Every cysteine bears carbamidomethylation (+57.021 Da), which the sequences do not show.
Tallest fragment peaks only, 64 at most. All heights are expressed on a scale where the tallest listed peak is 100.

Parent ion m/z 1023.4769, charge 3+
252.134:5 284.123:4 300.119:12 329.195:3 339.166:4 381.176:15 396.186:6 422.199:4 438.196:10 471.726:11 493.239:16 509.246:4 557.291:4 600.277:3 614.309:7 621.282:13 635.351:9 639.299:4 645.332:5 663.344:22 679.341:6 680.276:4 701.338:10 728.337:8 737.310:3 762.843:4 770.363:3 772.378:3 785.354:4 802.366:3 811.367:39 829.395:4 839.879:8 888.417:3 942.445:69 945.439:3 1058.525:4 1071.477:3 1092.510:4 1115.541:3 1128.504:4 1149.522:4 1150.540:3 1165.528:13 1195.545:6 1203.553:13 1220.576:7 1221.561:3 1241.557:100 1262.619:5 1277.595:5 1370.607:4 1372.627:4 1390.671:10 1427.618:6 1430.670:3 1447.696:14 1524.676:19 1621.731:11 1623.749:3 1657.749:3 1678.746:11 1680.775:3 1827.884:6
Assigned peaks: int(PGP) = 252.134, int(PGE) = 284.123, int(GEP[Oxidation]) = 300.119, y3 = 329.195, int(PP[Oxidation]GA) = 339.166, int(PPGE) = 381.176, int(P[Oxidation]GPQ) = 396.186, y10^2 = 471.726, int(PGPP[Oxidation]GA) = 493.239, y5 = 557.291, int(P[Oxidation]GPQGF) = 600.277, y6 = 614.309, y13^2 = 621.282, a8 = 635.351, b8-H2O = 645.332, b8 = 663.344, y7 = 701.338, y16^2 = 762.843, y8 = 772.378, y17-H2O^2 = 802.366, y17^2 = 811.367, y9 = 829.395, y18^2 = 839.879, y10 = 942.445, b12 = 1058.525, y11 = 1071.477, b13 = 1115.541, y12 = 1128.504, y25^2 = 1203.553, y13 = 1241.557, b14 = 1262.619, y14 = 1370.607, y29^2 = 1372.627, b15 = 1390.671, y15 = 1427.618, b16-NH3 = 1430.670, b16 = 1447.696, y16 = 1524.676, y17 = 1621.731, y18 = 1678.746, b20 = 1827.884
Assignment: GLPGPP[Oxidation]GAP[Oxidation]GPQGFQGPPGEP[Oxidation]GEP[Oxidation]GASGPMGPR, more likely than not, 65%

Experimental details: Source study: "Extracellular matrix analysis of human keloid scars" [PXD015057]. The sample was prepared from Homo sapiens. Conditions of this sample: material: dermis (de-epithelialized skin); extract: 4 M guanidine hydrochloride (integral ECM fraction). The sample was digested using trypsin. For these measurements the instrument was Q Exactive.